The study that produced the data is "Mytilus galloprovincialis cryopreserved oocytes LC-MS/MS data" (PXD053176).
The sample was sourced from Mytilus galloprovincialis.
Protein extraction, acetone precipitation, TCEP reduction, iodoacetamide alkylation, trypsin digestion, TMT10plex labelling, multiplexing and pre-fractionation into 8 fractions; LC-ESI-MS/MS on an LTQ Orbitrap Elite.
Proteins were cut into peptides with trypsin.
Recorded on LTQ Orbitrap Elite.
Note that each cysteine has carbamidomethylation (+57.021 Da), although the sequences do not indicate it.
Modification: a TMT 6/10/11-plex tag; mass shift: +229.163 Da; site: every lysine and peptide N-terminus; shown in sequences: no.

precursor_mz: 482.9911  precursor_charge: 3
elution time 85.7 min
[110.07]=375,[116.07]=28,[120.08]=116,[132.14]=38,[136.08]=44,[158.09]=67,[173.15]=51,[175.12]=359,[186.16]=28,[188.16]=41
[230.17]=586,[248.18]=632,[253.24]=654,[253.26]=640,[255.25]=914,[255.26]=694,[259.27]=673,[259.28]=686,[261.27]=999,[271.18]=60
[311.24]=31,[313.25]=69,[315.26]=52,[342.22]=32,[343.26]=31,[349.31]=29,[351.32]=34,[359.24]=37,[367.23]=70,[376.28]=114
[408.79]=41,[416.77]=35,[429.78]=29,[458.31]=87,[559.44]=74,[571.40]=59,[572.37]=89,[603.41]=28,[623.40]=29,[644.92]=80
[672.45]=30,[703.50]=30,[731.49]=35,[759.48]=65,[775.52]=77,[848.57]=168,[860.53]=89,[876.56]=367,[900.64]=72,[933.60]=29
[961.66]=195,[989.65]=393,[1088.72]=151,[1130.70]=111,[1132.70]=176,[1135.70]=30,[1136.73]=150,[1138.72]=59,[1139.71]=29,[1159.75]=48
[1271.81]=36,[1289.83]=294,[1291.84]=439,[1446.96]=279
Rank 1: KTSTIVALR (90%)
PTMs: only the fixed ones | Calculated monoisotopic mass: 1445.9335 Da | Matched intensity: 23% | Bonds covered: 8 of 8 | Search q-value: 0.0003 | Taxon: Mytilus galloprovincialis | Measured neutral mass: 1445.951 Da | Stretches of unproven order: none
Identified fragments:
[110.07]=375 <?>,[116.07]=28 <?>,[120.08]=116 <?>,[132.14]=38 <?>,[136.08]=44 <?>,[158.09]=67 <y(1)-NH3>,[173.15]=51 <?>,[175.12]=359 <y(1)>,[186.16]=28 <?>,[188.16]=41 <?>
[230.17]=586 <cleaved tag>,[248.18]=632 <?>,[253.24]=654 <?>,[253.26]=640 <?>,[255.25]=914 <?>,[255.26]=694 <?>,[259.27]=673 <?>,[259.28]=686 <?>,[261.27]=999 <?>,[271.18]=60 <y(2)-NH3>
[311.24]=31 <?>,[313.25]=69 <?>,[315.26]=52 <?>,[342.22]=32 <y(3)-NH3>,[343.26]=31 <?>,[349.31]=29 <?>,[351.32]=34 <?>,[359.24]=37 <y(3)>,[367.23]=70 <?>,[376.28]=114 <?>
[408.79]=41 <?>,[416.77]=35 <?>,[429.78]=29 <b(4)-H2O 2+>,[458.31]=87 <y(4)>,[559.44]=74 <a(1)>,[571.40]=59 <y(5)>,[572.37]=89 <?>,[603.41]=28 <?>,[623.40]=29 <?>,[644.92]=80 <?>
[672.45]=30 <y(6)>,[703.50]=30 <?>,[731.49]=35 <?>,[759.48]=65 <y(7)>,[775.52]=77 <b(3)>,[848.57]=168 <?>,[860.53]=89 <y(8)>,[876.56]=367 <?>,[900.64]=72 <?>,[933.60]=29 <?>
[961.66]=195 <a(5)>,[989.65]=393 <b(5)>,[1088.72]=151 <b(6)>,[1130.70]=111 <?>,[1132.70]=176 <?>,[1135.70]=30 <?>,[1136.73]=150 <?>,[1138.72]=59 <?>,[1139.71]=29 <?>,[1159.75]=48 <b(7)>
[1271.81]=36 <?>,[1289.83]=294 <?>,[1291.84]=439 <?>,[1446.96]=279 <prec>